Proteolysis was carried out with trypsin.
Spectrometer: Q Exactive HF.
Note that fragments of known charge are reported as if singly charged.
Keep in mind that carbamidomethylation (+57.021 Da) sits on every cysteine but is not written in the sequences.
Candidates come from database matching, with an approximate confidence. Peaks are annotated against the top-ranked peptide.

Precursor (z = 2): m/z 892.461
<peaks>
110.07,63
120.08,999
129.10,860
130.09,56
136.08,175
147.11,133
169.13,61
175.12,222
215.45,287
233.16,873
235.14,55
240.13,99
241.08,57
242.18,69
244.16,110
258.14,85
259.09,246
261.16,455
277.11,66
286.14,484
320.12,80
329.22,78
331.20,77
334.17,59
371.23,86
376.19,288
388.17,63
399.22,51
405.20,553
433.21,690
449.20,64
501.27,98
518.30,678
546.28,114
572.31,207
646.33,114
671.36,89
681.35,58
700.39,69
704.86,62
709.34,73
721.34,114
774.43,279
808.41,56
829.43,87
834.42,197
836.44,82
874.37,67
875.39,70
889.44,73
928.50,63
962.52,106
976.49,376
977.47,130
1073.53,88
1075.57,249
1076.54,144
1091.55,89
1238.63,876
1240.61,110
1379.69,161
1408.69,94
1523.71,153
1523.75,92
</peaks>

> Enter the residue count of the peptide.
The peptide is 16 residues long.

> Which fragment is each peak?
405.20 is y3 | 774.43 is y7 | 976.49 is y9 | 1075.57 is y10 | 1238.63 is y11 | 704.86 is y13^2+ | 1523.75 is y14 | 261.16 is b2 | 376.19 is b3 | 433.21 is b4 | 546.28 is b5 | 808.41 is b7 | 259.09 is y2-H2O | 388.17 is y3-NH3 | 681.35 is b13-H2O^2+ | 233.16 is a2 | 518.30 is a5 | 240.13 is int(KE-H2O) | 242.18 is int(IK) | 258.14 is int(KE) | 286.14 is int(LDG) | 334.17 is int(GIY) | 371.23 is int(IKE) | 399.22 is int(LDGI) | 449.20 is int(DGIY) | 120.08 is Imm-F | 136.08 is Imm-Y

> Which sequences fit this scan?
1. FLDGIYVSDKGAIKEE (99%)

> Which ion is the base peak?
The signal at m/z 120.08 is annotated Imm-F: the immonium ion of phenylalanine.